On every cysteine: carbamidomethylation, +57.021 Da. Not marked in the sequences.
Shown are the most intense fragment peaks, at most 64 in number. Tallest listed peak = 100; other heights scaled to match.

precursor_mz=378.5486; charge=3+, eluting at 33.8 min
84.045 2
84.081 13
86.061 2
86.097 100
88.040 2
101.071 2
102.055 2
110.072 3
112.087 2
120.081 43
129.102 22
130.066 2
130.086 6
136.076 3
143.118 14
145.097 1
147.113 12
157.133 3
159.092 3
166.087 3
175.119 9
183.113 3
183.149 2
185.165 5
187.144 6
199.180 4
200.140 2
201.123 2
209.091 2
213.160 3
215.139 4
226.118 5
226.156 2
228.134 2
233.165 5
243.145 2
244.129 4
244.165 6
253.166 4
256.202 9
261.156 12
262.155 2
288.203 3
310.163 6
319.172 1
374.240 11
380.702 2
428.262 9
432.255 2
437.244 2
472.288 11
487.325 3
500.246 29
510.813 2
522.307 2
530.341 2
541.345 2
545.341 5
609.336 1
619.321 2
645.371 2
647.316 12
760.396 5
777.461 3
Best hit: LRDDFILNK
Match probability: 0.99
Formula: C51H84N14O15 | Error: -0.1 ppm | Backbone bonds with an ion: 5 of 8 | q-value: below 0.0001 | From protein: 3-isopropylmalate dehydratase (PTTT1_LOCUS3400, A0A8J9RZE3) | Protein positions: 268-276 | Protein's organism: Phaeodactylum tricornutum | Neutral mass: 1132.624 Da
Explained peaks:
84.081,imm. K-NH3
86.097,imm. L/I
88.040,imm. D
112.087,imm. R-NH3
120.081,imm. F
129.102,y(1)-H2O
130.086,y(1)-NH3
147.113,y(1)
200.140,int(LN-CO)
228.134,int(LN)
243.145,y(2)-H2O
244.129,y(2)-NH3
244.165,y(4)^2+
253.166,b(2)-NH3
261.156,y(2)
374.240,y(3)
380.702,b(6)^2+
437.244,b(7)^2+
487.325,y(4)
500.246,b(4)
619.321,a(5)
647.316,b(5)
760.396,b(6)

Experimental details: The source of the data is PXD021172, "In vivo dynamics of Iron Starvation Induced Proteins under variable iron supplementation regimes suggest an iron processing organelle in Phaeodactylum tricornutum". The origin of the sample is Phaeodactylum tricornutum. Sample details: material: cells. Digested with trypsin. Source instrument: Q Exactive Plus.